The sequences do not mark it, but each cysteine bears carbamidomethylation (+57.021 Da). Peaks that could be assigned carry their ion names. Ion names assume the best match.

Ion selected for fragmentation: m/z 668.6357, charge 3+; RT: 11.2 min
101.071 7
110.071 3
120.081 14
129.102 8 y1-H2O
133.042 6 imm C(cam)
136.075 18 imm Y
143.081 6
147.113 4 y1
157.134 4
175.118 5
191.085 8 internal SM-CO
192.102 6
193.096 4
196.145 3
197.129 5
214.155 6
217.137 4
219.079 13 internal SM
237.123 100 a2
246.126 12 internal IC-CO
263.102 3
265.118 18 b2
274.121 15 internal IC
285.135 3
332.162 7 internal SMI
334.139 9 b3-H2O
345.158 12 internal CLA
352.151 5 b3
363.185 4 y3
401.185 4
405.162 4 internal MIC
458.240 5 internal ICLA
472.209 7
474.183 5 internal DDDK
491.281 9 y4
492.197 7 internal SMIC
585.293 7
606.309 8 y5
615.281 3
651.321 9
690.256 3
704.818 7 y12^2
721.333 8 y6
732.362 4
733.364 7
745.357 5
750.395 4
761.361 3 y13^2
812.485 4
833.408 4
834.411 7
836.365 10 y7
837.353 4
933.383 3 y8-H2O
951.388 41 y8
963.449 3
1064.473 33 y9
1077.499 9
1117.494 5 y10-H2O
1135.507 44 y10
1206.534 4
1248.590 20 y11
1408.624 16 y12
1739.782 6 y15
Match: TYSMICLAIDDDDKTDK, 0.99
Modified residues: only the fixed ones
Precursor error: -0.5 ppm
Explained intensity: 75%
Backbone bonds with an ion: 14 of 16
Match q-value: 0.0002
Neutral mass: 2002.885 Da
Stretches of unproven order: T1-Y2, T15-D16

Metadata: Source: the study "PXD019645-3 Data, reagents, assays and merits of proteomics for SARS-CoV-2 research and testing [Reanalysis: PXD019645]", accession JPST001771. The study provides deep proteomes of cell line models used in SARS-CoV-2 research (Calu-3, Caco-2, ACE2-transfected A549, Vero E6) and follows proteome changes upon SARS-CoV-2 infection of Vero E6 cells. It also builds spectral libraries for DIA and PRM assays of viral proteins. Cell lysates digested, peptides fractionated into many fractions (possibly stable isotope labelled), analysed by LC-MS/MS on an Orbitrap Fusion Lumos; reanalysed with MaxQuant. The sample: material: cells. Digestion: trypsin. The mass spectrometer was Orbitrap Fusion Lumos.